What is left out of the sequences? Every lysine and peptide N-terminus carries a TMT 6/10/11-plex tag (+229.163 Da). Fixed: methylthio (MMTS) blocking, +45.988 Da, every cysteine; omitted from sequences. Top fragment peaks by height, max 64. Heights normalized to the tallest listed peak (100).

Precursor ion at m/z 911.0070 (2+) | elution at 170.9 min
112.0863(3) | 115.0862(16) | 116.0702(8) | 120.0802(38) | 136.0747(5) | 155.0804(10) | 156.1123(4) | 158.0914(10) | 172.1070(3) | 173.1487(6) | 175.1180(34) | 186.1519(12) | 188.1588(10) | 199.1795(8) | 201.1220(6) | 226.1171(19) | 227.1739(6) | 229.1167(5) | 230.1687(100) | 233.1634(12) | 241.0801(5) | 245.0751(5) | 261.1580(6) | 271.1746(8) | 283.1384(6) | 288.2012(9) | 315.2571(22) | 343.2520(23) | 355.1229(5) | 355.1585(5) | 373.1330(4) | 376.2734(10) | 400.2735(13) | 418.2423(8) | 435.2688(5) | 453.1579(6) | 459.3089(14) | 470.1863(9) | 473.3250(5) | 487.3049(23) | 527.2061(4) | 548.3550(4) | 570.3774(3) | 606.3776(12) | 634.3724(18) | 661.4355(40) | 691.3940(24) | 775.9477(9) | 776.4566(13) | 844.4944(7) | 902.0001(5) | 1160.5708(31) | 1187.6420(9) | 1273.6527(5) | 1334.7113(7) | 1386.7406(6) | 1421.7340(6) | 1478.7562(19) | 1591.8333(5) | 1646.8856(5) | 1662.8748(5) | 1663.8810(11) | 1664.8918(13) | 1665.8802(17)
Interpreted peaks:
- y1, 175.1180
- y2, 288.2012
- y3, 435.2688
- y4, 548.3550
- y5, 661.4355
- y6, 776.4566
- y10, 1187.6420
- y11, 1334.7113
- y12, 1421.7340
- y13, 1478.7562
- b1, 343.2520
- b2, 400.2735
- b3, 487.3049
- b4, 634.3724
- b5, 691.3940
- b9, 1160.5708
- b10, 1273.6527
- b11, 1386.7406
- b13, 1646.8856
- y1-17, 158.0914
- y2-17, 271.1746
- y3-17, 418.2423
- a1, 315.2571
- a3, 459.3089
- a4, 606.3776
- prec-18^2, 902.0001
- internal GP, 155.0804
- internal LL-28, 199.1795
- internal DL-28, 201.1220
- internal PQ, 226.1171
- internal LL, 227.1739
- internal DL, 229.1167
- internal LF-28, 233.1634
- internal ED, 245.0751
- internal LF, 261.1580
- internal GPQ, 283.1384
- internal QED-18, 355.1229
- internal PQE, 355.1585
- internal QED, 373.1330
- internal PQED, 470.1863
- imm(R-17), 112.0863
- imm(F), 120.0802
- tag ion, 230.1687
Rank 1: IGSFGPQEDLLFLR
Conf.: 99%
Molecular formula: C82[13C]4H134N19[15N]O23
Precursor error: -2.2 ppm
Intensity explained: 79%
Bonds covered: 11 of 13
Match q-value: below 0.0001
Measured neutral mass: 1819.999 Da

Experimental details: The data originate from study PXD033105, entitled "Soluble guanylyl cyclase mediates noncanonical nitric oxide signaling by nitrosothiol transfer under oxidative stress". Organisms in this study: Mus musculus and Rattus norvegicus. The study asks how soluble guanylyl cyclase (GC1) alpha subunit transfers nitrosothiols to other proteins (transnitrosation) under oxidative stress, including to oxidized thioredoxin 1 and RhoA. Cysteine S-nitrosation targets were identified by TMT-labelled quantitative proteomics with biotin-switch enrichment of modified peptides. Proteins were proteolysed with trypsin. The mass spectrometer used for acquisition was Q Exactive HF.